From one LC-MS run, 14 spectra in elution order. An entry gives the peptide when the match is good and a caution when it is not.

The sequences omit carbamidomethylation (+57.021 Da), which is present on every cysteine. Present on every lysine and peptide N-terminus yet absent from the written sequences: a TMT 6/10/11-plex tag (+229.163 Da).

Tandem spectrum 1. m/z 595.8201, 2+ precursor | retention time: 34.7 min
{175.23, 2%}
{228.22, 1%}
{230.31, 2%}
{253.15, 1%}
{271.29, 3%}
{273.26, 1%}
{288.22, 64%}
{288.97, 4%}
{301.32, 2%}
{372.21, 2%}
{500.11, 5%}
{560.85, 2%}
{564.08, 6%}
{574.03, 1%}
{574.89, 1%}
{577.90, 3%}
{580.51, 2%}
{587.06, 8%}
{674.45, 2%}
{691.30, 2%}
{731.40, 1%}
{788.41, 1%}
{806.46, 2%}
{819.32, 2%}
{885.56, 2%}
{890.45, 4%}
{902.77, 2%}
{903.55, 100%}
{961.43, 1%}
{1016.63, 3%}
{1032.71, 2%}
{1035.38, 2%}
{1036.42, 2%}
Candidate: AAQSSGGDLR
Est. probability: 99%
Competing matches: none
Elemental formula: C45[13C]4H84N15[15N]O18
Bonds covered: 6 of 9
Order not fixed by the main ion series: Q3-G6
Annotation: y2+ 288.22, y9+ 890.45, b1+ 301.32, b2+ 372.21, b6+ 731.40, b7+ 788.41, b8+ 903.55, b9+ 1016.63, y2-NH3+ 271.29, p-H2O++ 587.06

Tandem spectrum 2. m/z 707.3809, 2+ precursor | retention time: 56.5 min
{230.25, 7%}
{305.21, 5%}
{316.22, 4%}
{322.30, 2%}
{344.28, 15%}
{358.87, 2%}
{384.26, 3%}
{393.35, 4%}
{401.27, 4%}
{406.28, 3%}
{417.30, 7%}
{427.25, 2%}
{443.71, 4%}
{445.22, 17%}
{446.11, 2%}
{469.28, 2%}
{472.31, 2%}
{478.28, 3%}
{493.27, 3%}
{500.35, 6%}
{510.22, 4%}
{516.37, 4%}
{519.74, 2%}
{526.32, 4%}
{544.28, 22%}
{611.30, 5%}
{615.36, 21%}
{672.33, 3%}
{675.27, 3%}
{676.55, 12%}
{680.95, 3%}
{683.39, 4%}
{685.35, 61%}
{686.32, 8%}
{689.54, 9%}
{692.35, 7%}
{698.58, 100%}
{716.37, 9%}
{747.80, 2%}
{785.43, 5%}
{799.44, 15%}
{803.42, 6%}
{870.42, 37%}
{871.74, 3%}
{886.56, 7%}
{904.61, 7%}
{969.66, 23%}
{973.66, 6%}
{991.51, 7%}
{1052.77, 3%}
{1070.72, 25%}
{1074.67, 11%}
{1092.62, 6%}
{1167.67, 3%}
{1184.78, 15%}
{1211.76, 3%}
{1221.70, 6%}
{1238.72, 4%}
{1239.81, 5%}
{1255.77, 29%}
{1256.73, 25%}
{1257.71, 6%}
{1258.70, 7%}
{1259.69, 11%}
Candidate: NTVATSTSTFR
Est. probability: 99%
Competing matches: none
Elemental formula: C57[13C]4H101N16[15N]O21
Bonds covered: 10 of 10
Order not fixed by the main ion series: none
Annotation: y2+ 322.30, y4+ 510.22, y5+ 611.30, y7+ 799.44, y8+ 870.42, y9+ 969.66, y10+ 1070.72, b1+ 344.28, b2+ 445.22, b3+ 544.28, b4+ 615.36, b5+ 716.37, b6+ 803.42, b7+ 904.61, b8+ 991.51, b9+ 1092.62, b10+ 1239.81, y2-NH3+ 305.21, y3-NH3+ 406.28, y4-NH3+ 493.27, b2-H2O+ 427.25, b3-H2O+ 526.32, b6-H2O+ 785.43, b7-H2O+ 886.56, b8-H2O+ 973.66, b9-H2O+ 1074.67, b10-H2O+ 1221.70, a1+ 316.22, a2+ 417.30, a3+ 516.37, p-H2O++ 698.58, b2+ iso1 446.11

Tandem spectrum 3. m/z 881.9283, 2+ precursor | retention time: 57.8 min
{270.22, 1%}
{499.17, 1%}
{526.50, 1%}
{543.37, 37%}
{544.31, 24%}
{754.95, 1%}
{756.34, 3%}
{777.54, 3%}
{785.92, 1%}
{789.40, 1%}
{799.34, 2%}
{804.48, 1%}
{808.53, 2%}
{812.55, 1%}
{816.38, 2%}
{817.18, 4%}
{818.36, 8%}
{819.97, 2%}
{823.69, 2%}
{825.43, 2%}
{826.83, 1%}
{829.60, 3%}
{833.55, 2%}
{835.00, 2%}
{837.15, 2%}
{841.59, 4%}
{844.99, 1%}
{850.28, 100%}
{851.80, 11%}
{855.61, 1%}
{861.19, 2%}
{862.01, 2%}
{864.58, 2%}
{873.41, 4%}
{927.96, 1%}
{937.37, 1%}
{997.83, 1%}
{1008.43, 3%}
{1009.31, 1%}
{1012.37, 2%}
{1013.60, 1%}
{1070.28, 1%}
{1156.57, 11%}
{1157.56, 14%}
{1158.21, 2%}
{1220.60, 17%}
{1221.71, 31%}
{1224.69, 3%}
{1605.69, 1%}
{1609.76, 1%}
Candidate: EM[Oxidation]TSGEGAPDPTAVR
Est. probability: 90%
Competing matches: none
Elemental formula: C69[13C]4H120N19[15N]O28S
Bonds covered: 4 of 14
Order not fixed by the main ion series: E1-T3, S4-G5, E6-A8, P9-D10, P11-R15
Annotation: y5+ 543.37, y10+ 1012.37, y12+ 1156.57, b8+ 1008.43, b10+ 1220.60, b8+ iso1 1009.31

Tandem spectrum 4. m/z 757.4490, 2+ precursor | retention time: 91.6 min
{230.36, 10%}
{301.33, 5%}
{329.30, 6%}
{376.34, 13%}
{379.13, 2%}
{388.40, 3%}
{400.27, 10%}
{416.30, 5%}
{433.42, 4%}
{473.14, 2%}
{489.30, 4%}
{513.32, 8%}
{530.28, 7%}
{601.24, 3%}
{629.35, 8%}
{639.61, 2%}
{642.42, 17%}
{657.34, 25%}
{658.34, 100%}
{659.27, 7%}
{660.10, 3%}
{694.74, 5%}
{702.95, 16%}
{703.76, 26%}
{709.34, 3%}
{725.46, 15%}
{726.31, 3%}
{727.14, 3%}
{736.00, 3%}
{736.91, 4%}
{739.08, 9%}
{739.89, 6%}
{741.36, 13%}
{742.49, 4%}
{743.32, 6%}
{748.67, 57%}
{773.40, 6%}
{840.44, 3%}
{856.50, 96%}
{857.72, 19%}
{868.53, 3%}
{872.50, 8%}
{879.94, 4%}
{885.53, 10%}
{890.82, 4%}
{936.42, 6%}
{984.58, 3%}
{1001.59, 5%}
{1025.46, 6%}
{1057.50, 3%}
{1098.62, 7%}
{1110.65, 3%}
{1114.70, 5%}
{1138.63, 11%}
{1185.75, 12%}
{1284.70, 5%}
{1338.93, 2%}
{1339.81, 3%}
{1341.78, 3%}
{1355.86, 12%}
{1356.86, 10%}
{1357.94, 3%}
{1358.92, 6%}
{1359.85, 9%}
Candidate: VALEVDPQGK
Est. probability: 90%
Competing matches: WNVNNPAIK - 5%
Elemental formula: C62[13C]8H118N14[15N]2O20
Bonds covered: 8 of 9
Order not fixed by the main ion series: P7-Q8
Annotation for the first candidate: y1+ 376.34, y2+ 433.42, y4+ 658.34, y5+ 773.40, y6+ 872.50, y7+ 1001.59, y8+ 1114.70, y9+ 1185.75, b1+ 329.30, b2+ 400.27, b3+ 513.32, b4+ 642.42, b5+ 741.36, b6+ 856.50, b9+ 1138.63, y2-NH3+ 416.30, y7-NH3+ 984.58, a1+ 301.33, a9+ 1110.65, p-H2O++ 748.67, y4+ iso1 659.27, b5+ iso1 742.49

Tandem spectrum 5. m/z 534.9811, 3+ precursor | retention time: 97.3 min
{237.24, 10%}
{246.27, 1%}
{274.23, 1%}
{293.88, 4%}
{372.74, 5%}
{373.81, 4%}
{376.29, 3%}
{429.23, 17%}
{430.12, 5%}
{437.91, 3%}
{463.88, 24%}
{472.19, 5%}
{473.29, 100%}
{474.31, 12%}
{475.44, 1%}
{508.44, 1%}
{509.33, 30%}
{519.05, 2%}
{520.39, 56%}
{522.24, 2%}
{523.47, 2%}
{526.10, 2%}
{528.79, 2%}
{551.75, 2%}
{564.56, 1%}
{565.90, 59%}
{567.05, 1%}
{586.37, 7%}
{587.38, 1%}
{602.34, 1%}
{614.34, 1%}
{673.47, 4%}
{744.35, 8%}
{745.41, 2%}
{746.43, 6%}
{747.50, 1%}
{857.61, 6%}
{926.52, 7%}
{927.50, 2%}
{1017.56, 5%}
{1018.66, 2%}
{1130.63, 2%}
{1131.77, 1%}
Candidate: TEAAAALCIPK
Est. probability: 99%
Competing matches: none
Elemental formula: C65[13C]8H125N15[15N]2O20S
Bonds covered: 7 of 10
Order not fixed by the main ion series: T1-A4
Annotation: y1+ 376.29, y2+ 473.29, y2++ 237.24, y3+ 586.37, y3++ 293.88, y4+ 746.43, b4+ 602.34, b5+ 673.47, b6+ 744.35, b6++ 372.74, b7+ 857.61, b7++ 429.23, b8+ 1017.56, b8++ 509.33, b9+ 1130.63, b9++ 565.90, y2+ iso1 474.31, y3+ iso1 587.38, b6+ iso1 745.41, y4+ iso1 747.50, b8+ iso1 1018.66, b9+ iso1 1131.77

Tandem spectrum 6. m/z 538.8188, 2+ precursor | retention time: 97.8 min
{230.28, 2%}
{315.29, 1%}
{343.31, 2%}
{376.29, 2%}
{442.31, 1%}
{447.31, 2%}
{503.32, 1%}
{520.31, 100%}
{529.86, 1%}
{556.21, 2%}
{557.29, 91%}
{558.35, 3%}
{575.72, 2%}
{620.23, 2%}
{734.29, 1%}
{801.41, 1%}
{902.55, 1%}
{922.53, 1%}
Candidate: IVDPFTR
Est. probability: 99%
Competing matches: none
Elemental formula: C47[13C]4H82N11[15N]O13
Bonds covered: 4 of 6
Order not fixed by the main ion series: I1-V2, P4-F5
Annotation: y4+ 520.31, b2+ 442.31, b3+ 557.29, b5+ 801.41, b6+ 902.55, a1+ 315.29, b3+ iso1 558.35

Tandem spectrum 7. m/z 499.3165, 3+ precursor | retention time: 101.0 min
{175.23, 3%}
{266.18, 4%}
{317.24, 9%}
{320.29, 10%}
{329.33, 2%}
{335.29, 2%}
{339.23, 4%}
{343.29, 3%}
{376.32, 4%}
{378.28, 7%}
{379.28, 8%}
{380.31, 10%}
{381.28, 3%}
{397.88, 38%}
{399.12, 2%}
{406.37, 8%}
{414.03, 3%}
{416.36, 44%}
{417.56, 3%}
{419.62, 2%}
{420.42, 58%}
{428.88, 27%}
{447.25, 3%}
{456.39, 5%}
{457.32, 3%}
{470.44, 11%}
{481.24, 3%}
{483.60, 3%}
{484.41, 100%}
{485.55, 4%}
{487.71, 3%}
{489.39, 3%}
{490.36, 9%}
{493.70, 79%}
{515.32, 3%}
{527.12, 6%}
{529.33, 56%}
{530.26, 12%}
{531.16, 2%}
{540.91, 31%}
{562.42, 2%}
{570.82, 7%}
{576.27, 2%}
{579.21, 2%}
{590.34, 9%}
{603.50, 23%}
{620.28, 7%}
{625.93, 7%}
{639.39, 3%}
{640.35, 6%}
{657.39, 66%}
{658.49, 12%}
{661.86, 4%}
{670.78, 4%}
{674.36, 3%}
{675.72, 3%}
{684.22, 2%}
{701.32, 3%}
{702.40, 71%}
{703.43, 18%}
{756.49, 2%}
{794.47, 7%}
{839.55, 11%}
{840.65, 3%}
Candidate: LIFVHQIVAAR
Est. probability: 99%
Competing matches: none
Elemental formula: C68[13C]4H119N18[15N]O15
Bonds covered: 10 of 10
Order not fixed by the main ion series: none
Annotation: y1+ 175.23, y3+ 317.24, y4+ 416.36, y5+ 529.33, y6+ 657.39, y6++ 329.33, y7+ 794.47, y7++ 397.88, y8++ 447.25, b1+ 343.29, b2+ 456.39, b3+ 603.50, b4+ 702.40, b5+ 839.55, b5++ 420.42, b6++ 484.41, b7++ 540.91, b8++ 590.34, b9++ 625.93, p-H2O+++ 493.70, y5+ iso1 530.26, y6+ iso1 658.49, b4+ iso1 703.43, b5+ iso1 840.65

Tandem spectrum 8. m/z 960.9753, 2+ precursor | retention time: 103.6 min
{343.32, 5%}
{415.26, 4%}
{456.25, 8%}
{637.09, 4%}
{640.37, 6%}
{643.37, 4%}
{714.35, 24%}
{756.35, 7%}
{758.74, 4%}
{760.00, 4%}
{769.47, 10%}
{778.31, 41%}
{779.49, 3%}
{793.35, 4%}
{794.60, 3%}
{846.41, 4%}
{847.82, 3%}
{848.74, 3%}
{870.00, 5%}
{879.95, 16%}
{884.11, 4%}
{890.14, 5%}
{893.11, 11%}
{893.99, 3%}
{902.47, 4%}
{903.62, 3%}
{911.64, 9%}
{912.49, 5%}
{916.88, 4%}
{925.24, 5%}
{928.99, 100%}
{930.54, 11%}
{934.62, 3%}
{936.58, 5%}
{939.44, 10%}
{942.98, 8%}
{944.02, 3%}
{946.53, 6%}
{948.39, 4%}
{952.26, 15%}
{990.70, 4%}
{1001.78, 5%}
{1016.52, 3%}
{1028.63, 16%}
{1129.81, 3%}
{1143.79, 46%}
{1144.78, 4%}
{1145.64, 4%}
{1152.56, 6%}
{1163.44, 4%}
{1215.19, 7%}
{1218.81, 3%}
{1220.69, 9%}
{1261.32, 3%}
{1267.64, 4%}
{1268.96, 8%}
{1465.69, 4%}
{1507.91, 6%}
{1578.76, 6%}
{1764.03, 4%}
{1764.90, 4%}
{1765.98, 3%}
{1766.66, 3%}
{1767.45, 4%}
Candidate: LLALESGDDPEM[Oxidation]ETR
Est. probability: 90%
Competing matches: none
Elemental formula: C77[13C]4H134N19[15N]O31S
Bonds covered: 6 of 14
Order not fixed by the main ion series: A3-L4, S6-D8, P10-R15
Annotation: y6+ 778.31, y7+ 893.11, y10+ 1152.56, y13+ 1465.69, y14+ 1578.76, b1+ 343.32, b2+ 456.25, b4+ 640.37, b5+ 769.47, b8+ 1028.63, b9+ 1143.79, p-H2O++ 952.26, y6+ iso1 779.49, y7+ iso1 893.99, b9+ iso1 1144.78

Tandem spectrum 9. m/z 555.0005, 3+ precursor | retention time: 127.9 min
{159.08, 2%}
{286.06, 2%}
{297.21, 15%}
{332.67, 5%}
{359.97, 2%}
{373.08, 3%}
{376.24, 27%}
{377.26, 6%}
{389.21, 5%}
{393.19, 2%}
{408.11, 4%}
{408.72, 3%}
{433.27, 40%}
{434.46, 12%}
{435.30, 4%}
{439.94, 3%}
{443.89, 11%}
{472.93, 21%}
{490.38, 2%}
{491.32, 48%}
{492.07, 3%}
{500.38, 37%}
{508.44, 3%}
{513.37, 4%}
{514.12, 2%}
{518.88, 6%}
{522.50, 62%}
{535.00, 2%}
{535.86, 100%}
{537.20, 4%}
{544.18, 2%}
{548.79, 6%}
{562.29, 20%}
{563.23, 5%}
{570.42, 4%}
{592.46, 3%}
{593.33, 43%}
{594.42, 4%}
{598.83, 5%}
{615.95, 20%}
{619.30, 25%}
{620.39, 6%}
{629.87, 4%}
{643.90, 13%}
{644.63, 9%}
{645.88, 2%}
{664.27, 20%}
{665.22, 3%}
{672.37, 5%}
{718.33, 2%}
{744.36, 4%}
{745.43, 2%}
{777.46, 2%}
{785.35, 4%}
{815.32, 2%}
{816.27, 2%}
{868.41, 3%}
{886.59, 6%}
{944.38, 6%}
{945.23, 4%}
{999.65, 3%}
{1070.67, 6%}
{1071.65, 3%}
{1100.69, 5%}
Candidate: DTLLLTLACGK
Est. probability: 60%
Competing matches: DTLILTLACGK - 35%
Annotation for the first candidate: y1+ 376.24, y2+ 433.27, y3+ 593.33, y3++ 297.21, y4+ 664.27, y4++ 332.67, y5+ 777.46, y5++ 389.21, y6++ 439.94, b4+ 672.37, b5++ 393.19, b6+ 886.59, b6++ 443.89, b7+ 999.65, b7++ 500.38, b8+ 1070.67, b8++ 535.86, b9++ 615.95, b10++ 644.63, b7-H2O++ 491.32, y1+ iso1 377.26, y2+ iso1 434.46, y3+ iso1 594.42, y4+ iso1 665.22, b8+ iso1 1071.65

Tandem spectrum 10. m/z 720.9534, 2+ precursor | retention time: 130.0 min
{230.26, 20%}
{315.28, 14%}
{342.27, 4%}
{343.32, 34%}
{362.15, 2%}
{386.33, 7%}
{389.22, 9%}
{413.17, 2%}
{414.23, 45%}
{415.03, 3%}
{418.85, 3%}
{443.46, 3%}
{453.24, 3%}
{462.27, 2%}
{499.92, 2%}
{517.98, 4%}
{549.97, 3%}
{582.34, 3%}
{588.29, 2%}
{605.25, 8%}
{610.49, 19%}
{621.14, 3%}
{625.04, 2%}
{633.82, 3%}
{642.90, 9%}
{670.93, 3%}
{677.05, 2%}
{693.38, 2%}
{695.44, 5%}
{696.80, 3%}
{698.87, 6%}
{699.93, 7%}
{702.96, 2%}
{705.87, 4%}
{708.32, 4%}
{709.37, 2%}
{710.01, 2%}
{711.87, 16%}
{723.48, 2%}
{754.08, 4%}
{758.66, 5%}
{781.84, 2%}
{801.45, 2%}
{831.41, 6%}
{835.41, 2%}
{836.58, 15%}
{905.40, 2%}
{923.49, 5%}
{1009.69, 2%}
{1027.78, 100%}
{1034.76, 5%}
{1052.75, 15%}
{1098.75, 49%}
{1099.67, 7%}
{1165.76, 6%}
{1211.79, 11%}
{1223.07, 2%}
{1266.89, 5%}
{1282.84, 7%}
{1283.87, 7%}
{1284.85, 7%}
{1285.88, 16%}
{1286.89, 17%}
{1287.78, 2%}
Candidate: LAPVLISEITR
Est. probability: 99%
Competing matches: none
Elemental formula: C63[13C]4H118N15[15N]O18
Bonds covered: 9 of 10
Order not fixed by the main ion series: P3-V4
Annotation: y3+ 389.22, y5+ 605.25, y7+ 831.41, y9+ 1027.78, y10+ 1098.75, y10++ 549.97, b1+ 343.32, b2+ 414.23, b4+ 610.49, b5+ 723.48, b6+ 836.58, b7+ 923.49, b8+ 1052.75, b9+ 1165.76, b10+ 1266.89, y9-H2O+ 1009.69, b8-H2O+ 1034.76, a1+ 315.28, a2+ 386.33, a4+ 582.34, a5+ 695.44, p-H2O++ 711.87, b2+ iso1 415.03, y10+ iso1 1099.67

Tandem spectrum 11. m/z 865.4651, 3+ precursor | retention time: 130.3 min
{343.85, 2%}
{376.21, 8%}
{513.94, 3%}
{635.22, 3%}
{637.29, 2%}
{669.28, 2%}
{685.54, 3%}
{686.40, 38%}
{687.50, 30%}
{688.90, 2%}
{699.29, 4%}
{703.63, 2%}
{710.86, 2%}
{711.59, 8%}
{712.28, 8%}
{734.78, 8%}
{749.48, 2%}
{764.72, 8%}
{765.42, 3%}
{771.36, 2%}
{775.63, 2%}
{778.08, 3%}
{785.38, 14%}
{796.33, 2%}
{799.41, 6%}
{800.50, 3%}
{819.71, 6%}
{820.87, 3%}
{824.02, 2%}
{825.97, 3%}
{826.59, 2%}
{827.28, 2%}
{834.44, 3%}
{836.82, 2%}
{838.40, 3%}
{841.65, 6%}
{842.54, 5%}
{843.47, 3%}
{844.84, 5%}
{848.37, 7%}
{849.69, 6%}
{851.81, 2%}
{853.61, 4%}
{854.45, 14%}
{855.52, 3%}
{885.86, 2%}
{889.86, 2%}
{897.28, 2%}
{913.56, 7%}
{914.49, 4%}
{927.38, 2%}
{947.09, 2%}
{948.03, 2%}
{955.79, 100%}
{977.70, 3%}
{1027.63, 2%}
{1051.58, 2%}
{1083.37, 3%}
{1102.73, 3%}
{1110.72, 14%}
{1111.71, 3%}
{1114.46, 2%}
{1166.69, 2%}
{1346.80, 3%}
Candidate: TM[Oxidation]LEVSEEQEFINLPNVK
Est. probability: 90%
Competing matches: none
Elemental formula: C109[13C]8H190N24[15N]2O37S
Bonds covered: 6 of 17
Order not fixed by the main ion series: T1-S6, E7-E10, F11-I12, P15-V17
Annotation: y1+ 376.21, y4+ 686.40, y5+ 799.41, y6+ 913.56, y12++ 844.84, b10++ 711.59, y5+ iso1 800.50, y6+ iso1 914.49

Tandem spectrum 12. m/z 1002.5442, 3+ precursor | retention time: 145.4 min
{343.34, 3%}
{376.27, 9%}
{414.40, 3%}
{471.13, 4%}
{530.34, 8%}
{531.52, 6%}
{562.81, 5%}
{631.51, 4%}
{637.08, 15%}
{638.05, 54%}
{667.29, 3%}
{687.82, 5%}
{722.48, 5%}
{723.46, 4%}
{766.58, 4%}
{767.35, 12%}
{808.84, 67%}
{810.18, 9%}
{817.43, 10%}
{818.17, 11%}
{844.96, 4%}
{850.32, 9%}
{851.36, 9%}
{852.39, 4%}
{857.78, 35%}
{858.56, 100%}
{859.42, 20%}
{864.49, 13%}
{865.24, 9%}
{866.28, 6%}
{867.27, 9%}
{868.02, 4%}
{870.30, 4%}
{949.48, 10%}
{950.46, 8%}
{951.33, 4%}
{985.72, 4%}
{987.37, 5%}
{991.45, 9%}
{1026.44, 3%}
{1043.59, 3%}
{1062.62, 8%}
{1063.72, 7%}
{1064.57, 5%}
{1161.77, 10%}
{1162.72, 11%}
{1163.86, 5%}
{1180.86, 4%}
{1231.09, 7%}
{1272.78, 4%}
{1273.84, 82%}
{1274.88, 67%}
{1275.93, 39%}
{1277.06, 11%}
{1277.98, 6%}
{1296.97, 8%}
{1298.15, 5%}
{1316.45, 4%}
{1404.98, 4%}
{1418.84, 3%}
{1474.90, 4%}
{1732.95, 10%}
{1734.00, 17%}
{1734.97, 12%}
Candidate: LAGYDTVIVDQQTVPGGLVQCWK
Est. probability: 99%
Competing matches: none
Elemental formula: C130[13C]8H219N31[15N]2O39S
Bonds covered: 9 of 22
Order not fixed by the main ion series: G3-V9, P15-Q20, C21-W22
Annotation: y1+ 376.27, y3+ 722.48, y9+ 1273.84, y13++ 865.24, y21++ 1296.97, b1+ 343.34, b2+ 414.40, b9+ 1161.77, b12++ 767.35, b13++ 817.43, b14+ 1732.95, b14++ 867.27, b14-H2O++ 857.78, y4+ or b6+ 850.32, y5+ or b7+ 949.48, y9+ iso1 1274.88

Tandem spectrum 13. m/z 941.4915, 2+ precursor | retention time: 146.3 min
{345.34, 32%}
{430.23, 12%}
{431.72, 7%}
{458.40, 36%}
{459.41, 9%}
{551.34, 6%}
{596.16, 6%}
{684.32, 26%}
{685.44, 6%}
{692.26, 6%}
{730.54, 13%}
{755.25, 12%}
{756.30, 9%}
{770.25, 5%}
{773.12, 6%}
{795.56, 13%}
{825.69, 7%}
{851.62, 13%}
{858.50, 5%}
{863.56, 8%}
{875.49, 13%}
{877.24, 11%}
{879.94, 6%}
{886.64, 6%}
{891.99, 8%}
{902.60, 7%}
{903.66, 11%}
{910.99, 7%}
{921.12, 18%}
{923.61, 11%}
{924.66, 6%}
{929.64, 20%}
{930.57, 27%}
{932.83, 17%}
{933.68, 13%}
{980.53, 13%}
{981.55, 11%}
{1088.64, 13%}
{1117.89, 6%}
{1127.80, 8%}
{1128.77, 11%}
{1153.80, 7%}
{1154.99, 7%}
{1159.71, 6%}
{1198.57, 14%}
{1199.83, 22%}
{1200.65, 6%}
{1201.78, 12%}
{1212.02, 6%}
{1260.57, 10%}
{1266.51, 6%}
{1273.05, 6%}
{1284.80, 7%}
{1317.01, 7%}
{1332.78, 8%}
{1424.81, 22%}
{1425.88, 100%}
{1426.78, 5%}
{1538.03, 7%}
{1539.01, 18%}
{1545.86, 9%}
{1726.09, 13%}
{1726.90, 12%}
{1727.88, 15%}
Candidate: DLPEAFGQLMNVYR
Est. probability: 99%
Competing matches: none
Elemental formula: C82[13C]4H133N20[15N]O24S
Bonds covered: 8 of 13
Order not fixed by the main ion series: P3-E4, L9-M10, N11-R14
Annotation: y4+ 551.34, y6+ 795.56, y7+ 923.61, y8+ 980.53, y9+ 1127.80, y10+ 1198.57, y12+ 1424.81, y13+ 1538.03, b1+ 345.34, b2+ 458.40, b4+ 684.32, b5+ 755.25, b6+ 902.60, a2+ 430.23, p-H2O++ 932.83, b2+ iso1 459.41, b4+ iso1 685.44, y7+ iso1 924.66

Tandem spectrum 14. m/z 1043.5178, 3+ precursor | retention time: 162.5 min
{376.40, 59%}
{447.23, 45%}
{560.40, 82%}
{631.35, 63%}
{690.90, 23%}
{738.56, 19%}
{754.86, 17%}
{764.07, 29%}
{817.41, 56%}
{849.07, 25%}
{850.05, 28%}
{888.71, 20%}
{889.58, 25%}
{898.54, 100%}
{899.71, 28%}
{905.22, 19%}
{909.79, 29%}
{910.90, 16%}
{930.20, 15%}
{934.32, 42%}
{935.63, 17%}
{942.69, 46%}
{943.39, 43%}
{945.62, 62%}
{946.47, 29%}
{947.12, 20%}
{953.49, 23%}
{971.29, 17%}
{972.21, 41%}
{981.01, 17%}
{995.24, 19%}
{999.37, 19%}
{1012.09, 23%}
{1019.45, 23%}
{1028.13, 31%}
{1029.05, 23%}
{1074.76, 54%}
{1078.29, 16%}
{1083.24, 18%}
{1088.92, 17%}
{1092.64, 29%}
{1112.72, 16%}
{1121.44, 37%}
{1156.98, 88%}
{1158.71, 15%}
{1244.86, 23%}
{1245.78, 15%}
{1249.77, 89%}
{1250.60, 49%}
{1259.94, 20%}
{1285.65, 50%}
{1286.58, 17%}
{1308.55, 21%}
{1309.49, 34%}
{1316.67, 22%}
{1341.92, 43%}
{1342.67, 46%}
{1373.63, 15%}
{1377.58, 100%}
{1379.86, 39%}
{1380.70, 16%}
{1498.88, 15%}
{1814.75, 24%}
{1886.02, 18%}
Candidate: DQGQCGSCWAFSTVAGIEGAWAIAK
Est. probability: 90%
Competing matches: none
Elemental formula: C132[13C]8H212N34[15N]2O41S2
Bonds covered: 12 of 24
Order not fixed by the main ion series: D1-W9, A10-F11, S12-A15
Annotation: y1+ 376.40, y2+ 447.23, y3+ 560.40, y4+ 631.35, y5+ 817.41, y6+ 888.71, y7+ 945.62, y8+ 1074.76, y10+ 1244.86, b9+ 1308.55, b11++ 764.07, b15++ 942.69, b16++ 971.29, b17++ 1028.13, b18++ 1092.64, b19++ 1121.44, b20++ 1156.98, b21++ 1249.77, b23++ 1341.92, b24++ 1377.58, y17-H2O++ 995.24, b13-H2O++ 849.07, b14-H2O++ 898.54, y7+ iso1 946.47, y10+ iso1 1245.78

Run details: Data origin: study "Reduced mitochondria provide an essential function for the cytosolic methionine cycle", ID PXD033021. The sample was obtained from Paratrimastix pyriformis. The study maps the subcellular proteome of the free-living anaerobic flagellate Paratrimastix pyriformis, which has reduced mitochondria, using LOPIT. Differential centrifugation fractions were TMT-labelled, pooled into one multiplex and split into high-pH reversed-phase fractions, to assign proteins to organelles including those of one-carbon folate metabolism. The sample: material: cells; tmt channels: differential centrifugation subcellular fractions (LOPIT). Proteolysis: trypsin. Note that the data were acquired on Orbitrap Fusion with CID fragmentation. Fragment masses are of low resolution, good to about 0.5 m/z.